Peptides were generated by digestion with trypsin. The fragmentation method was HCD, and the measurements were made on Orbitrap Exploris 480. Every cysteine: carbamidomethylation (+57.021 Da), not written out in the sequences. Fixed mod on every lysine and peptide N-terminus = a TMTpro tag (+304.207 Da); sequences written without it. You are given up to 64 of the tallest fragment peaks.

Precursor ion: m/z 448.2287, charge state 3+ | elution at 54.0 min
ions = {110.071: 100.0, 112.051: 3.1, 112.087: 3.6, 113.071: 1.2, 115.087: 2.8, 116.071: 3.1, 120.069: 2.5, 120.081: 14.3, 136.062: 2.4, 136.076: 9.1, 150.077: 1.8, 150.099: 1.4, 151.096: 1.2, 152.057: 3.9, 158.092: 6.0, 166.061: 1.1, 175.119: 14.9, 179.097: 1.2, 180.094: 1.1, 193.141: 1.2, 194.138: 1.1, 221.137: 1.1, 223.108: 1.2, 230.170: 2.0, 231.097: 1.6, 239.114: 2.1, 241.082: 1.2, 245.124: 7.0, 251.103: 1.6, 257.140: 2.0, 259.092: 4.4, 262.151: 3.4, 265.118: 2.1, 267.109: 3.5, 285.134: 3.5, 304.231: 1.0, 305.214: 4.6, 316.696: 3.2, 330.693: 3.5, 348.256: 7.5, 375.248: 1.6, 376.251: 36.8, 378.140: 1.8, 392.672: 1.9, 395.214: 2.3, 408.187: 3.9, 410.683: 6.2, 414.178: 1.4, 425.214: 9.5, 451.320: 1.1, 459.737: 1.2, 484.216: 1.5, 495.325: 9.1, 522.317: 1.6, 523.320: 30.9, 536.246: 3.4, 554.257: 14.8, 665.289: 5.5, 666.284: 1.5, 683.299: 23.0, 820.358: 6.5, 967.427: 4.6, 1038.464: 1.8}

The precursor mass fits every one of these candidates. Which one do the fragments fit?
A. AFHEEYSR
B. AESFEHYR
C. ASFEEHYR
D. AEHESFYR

Answer A: AFHEEYSR. b and y ions matched to peaks: 14 for A, 4 for B, 4 for C and 4 for D.

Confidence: 0.99
Labelled peaks: imm H 110.071, b(1) 376.251, b(2) 523.320, y(5) 683.299, y(1) 175.119, y(4) 554.257, imm F 120.081, y(3) 425.214, imm Y 136.076, a(2) 495.325, a(1) 348.256, y(2)-NH3 245.124, y(6) 820.358, y(6) 2+ 410.683, y(1)-NH3 158.092, y(5)-H2O 665.289, whole tag 305.214, y(7) 967.427, int EE 259.092, y(3)-NH3 408.187, imm R-NH3 112.087, int FH 285.134, b(3) 2+ 330.693, int HE 267.109, y(2) 262.151, y(4)-H2O 536.246, b(4) 2+ 395.214, int HE-CO 239.114, int FH-CO 257.140, int EE-CO 231.097, int YS 251.103, y(7) 2+ 484.216, int FHE 414.178, int YS-CO 223.108, int EE-H2O 241.082, b(5) 2+ 459.737